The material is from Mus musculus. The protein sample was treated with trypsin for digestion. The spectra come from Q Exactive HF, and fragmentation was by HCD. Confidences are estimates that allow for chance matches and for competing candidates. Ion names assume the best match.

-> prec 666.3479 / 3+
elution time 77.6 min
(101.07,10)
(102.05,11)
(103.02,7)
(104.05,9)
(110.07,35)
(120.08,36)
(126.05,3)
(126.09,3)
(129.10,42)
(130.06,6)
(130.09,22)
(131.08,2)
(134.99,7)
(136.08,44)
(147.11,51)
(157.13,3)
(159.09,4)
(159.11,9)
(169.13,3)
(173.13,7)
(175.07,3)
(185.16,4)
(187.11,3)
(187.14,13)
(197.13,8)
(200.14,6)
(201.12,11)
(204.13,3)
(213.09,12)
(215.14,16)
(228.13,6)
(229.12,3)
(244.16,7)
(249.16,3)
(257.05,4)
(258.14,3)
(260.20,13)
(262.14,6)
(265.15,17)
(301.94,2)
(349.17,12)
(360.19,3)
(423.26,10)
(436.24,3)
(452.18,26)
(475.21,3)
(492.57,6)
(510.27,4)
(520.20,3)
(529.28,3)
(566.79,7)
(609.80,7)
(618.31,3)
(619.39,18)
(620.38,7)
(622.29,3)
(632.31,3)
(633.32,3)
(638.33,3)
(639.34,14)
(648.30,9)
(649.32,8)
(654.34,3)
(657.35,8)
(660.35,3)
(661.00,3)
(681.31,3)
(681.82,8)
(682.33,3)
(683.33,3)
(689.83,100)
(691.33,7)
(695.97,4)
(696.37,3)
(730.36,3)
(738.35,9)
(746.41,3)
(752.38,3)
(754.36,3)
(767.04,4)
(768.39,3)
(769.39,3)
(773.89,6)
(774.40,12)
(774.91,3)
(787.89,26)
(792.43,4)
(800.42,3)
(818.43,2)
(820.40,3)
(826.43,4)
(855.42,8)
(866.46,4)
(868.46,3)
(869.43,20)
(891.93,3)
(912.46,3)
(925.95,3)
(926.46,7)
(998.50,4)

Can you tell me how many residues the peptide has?
Length: 17 residues.

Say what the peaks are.
147.11	y1
260.20	y2
423.26	y3
619.39	y5
529.28	b4
265.15	b4 2+
436.24	b8 2+
566.79	b10 2+
632.31	b11 2+
689.83	b12 2+
738.35	b13 2+
787.89	b14 2+
869.43	b15 2+
925.95	b16 2+
129.10	y1-H2O
130.09	y1-NH3
912.46	y16-NH3 2+
681.31	b12-NH3 2+
660.35	p-H2O 3+
169.13	internal PV-CO
187.14	internal LT-CO
197.13	internal PV
201.12	internal DL-CO
215.14	internal LT
229.12	internal DL
360.19	internal PVY
104.05	immonium M
120.08	immonium F
136.08	immonium Y
926.46	b16 2+ iso1

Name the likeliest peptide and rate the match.
RRTDLTGAFNMDPVYLK, 0.99